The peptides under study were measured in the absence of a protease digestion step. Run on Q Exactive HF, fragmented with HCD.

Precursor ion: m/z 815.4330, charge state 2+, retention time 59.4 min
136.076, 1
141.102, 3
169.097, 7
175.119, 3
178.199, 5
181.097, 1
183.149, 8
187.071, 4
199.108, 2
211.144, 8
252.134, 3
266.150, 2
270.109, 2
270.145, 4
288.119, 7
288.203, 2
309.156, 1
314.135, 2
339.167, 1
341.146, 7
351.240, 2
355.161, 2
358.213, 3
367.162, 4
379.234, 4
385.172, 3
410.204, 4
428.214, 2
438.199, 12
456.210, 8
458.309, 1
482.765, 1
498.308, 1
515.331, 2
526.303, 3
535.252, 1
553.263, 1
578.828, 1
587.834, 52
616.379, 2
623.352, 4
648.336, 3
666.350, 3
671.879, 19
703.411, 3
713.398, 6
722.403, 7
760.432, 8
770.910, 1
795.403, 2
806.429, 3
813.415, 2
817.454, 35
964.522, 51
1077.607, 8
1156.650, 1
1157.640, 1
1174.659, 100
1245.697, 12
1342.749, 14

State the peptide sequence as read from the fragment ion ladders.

At charge 2+, a precursor m/z of 815.4330 gives a neutral mass of 1628.851 Da.

y fragments, read from the C-terminus, starting with one water and one proton (19.018):
y1 175.119: +156.101 = R
y2 288.203: +113.084 = L/I
y4 458.309: +170.106 = maybe A + V, or G + L/I; order not shown
y5 515.331: +57.022 = G
y6 616.379: +101.048 = T
y7 703.411: +87.032 = S
y8 760.432: +57.021 = G
y9 817.454: +57.022 = G
y10 964.522: +147.068 = F
y11 1077.607: +113.085 = L/I
y12 1174.659: +97.052 = P
y13 1245.697: +71.038 = A
y14 1342.749: +97.052 = P
What remains between the final y ion and the whole peptide (MH+)? 287.11 = maybe T + W; order not shown

b ions in order from the N-terminus, measured from a proton (1.007):
b 187.071: +186.064 = maybe W, or A + D, or E + G; order not shown
b 288.119: +101.048 = T
b 385.172: +97.053 = P
b 456.210: +71.038 = A
b 553.263: +97.053 = P
b 666.350: +113.087 = L/I
b 813.415: +147.065 = F

What the steps support is (186.064 Da)TPAPLFGGSTG(170.106 Da)LR; they leave the rest open. Each L may be isoleucine.

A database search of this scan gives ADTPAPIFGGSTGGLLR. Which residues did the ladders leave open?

AD accounts for the 186.064 gap (calc. 186.064).
GL accounts for the 170.106 gap (calc. 170.106).
Total: 1628.852 Da calculated, 1628.851 Da from the precursor.

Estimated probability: 99%
Peak identities: 175.119 y1+; 288.203 y2+; 458.309 y4+; 515.331 y5+; 616.379 y6+; 703.411 y7+; 760.432 y8+; 817.454 y9+; 964.522 y10+; 482.765 y10++; 1077.607 y11+; 1174.659 y12+; 587.834 y12++; 1245.697 y13+; 623.352 y13++; 1342.749 y14+; 671.879 y14++; 722.403 y15++; 187.071 b2+; 288.119 b3+; 385.172 b4+; 456.210 b5+; 553.263 b6+; 666.350 b7+; 813.415 b8+; 498.308 y5-NH3+; 1156.650 y12-H2O+; 1157.640 y12-NH3+; 578.828 y12-H2O++; 713.398 y15-H2O++; 770.910 y16-H2O++; 270.109 b3-H2O+; 367.162 b4-H2O+; 438.199 b5-H2O+; 535.252 b6-H2O+; 648.336 b7-H2O+; 795.403 b8-H2O+; 428.214 a5+; 806.429 precursor-H2O++; 141.102 internal PA-CO; 169.097 internal PA; 181.097 internal TP-H2O; 183.149 internal PI-CO; 199.108 internal TP; 211.144 internal PI; 252.134 internal TPA-H2O; 266.150 internal PAP; 270.145 internal TPA; 314.135 internal DTP; 358.213 internal PIF; 379.234 internal PAPI; 526.303 internal PAPIF